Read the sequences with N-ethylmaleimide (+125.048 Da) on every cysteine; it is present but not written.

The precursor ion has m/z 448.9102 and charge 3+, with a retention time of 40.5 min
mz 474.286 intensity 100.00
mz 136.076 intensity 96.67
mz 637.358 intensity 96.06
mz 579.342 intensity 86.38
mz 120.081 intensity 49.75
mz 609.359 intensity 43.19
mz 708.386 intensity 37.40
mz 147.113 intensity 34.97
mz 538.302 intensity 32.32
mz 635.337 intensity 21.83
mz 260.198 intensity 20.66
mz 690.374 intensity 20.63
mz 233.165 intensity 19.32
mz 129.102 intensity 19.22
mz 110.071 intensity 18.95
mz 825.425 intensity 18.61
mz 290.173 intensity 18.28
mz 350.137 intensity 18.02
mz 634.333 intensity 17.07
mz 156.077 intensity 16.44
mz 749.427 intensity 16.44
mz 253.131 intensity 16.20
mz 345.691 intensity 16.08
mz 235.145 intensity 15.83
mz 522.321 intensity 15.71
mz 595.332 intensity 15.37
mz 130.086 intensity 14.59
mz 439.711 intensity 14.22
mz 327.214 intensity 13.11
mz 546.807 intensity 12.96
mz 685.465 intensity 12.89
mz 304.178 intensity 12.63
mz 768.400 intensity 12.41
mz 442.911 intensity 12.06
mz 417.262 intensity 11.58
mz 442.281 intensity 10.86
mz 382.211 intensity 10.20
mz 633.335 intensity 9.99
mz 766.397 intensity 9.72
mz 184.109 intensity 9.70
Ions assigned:
156.08	y1
253.13	y2
522.32	y4
579.34	y5
290.17	y5^2
708.39	y6
304.18	b2
417.26	b3
474.29	b4
637.36	b5
766.40	b6
546.81	b9^2
595.33	b10^2
690.37	y6-H2O
345.69	y6-H2O^2
538.30	b9-NH3^2
609.36	a5
442.91	p-H2O^3
350.14	int(GYE)
110.07	immonium H
120.08	immonium F
136.08	immonium Y
Leading candidate: RFLGYEGLRPH - almost certain, 99%
Formula: C62H93N19O15
Calculated mass: 1343.7099 Da
Precursor error: -0.8 ppm
Explained intensity: 72%
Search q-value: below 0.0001
Protein match: Uncharacterized protein (FGENESH: predicted gene_12.47, A0A0K3CS67)
Protein positions: 114-124

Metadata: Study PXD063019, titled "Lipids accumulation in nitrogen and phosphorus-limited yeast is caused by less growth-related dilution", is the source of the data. Organisms in this study: Yarrowia lipolytica and Rhodotorula toruloides. Sample details: strain: IFO0880; material: cells; method: label-free data-dependent acquisition, Orbitrap Fusion Lumos. The digest was prepared with trypsin. The fragments were produced by HCD.